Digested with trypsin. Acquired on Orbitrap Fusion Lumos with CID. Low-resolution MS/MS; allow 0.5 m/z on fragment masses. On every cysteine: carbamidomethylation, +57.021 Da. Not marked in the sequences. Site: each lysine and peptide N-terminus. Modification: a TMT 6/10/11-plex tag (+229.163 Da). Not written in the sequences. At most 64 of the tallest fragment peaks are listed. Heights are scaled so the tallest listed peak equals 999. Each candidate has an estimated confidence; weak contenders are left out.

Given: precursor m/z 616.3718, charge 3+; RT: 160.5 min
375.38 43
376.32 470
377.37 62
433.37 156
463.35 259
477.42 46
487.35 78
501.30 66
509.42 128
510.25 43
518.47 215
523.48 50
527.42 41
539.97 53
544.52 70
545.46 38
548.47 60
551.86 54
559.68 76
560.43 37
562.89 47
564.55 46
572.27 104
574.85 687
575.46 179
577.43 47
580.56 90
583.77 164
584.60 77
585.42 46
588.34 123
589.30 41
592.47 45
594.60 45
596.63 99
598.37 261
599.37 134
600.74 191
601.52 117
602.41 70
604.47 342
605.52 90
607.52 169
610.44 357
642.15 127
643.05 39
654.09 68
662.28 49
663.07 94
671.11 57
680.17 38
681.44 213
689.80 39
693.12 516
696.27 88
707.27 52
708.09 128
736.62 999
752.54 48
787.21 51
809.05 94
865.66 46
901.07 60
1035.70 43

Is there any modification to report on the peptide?
No, none to report.

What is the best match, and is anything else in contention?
{"LFYVLSTLAFSK": 0.99}

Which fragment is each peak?
y1 (376.32) | y1 isotope (377.37) | y2 (463.35) | b7-H2O 2+ (518.47) | y8 2+ (548.47) | b8-H2O 2+ (574.85) | b8 2+ (583.77) | y3-H2O (592.47) | y3 (610.44) | y4 (681.44) | b10 2+ (693.12) | b11 2+ (736.62) | b4 (752.54) | b5 (865.66)

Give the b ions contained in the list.
b4, b5, b8, b10 and b11.